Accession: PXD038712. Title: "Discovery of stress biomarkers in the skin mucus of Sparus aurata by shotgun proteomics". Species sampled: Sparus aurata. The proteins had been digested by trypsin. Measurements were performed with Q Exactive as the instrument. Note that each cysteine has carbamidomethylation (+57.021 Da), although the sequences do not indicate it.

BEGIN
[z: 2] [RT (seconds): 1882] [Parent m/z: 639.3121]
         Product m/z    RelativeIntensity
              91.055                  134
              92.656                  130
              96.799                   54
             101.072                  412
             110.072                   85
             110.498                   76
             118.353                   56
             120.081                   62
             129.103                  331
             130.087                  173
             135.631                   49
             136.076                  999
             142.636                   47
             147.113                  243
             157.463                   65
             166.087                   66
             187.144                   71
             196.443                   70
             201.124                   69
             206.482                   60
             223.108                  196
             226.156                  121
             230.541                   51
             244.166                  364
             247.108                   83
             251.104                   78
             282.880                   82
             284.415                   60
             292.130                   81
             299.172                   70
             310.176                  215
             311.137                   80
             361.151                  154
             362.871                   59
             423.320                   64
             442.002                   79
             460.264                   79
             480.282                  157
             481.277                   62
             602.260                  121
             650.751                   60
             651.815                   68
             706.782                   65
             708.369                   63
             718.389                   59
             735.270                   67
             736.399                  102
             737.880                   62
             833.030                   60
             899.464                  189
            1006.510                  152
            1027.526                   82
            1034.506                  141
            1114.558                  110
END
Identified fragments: 147.11: y1; 310.18: y2; 480.28: y4; 736.40: y6; 899.46: y7; 1027.53: y8; 1114.56: y9; 251.10: b2; 129.10: y1-H2O; 130.09: y1-NH3; 361.15: b3-H2O; 223.11: a2; 299.17: internal QAV; 101.07: immonium Q; 136.08: immonium Y
Possible sequences:
  YSQYQQAVYK: 0.99
Calculated monoisotopic mass: 1276.6088 Da
Precursor error: +0.7 ppm
Share of listed intensity explained: 52%
Bond coverage: 7 of 9
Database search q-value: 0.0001
Protein's organism: Sparus aurata
Observed mass: 1276.610 Da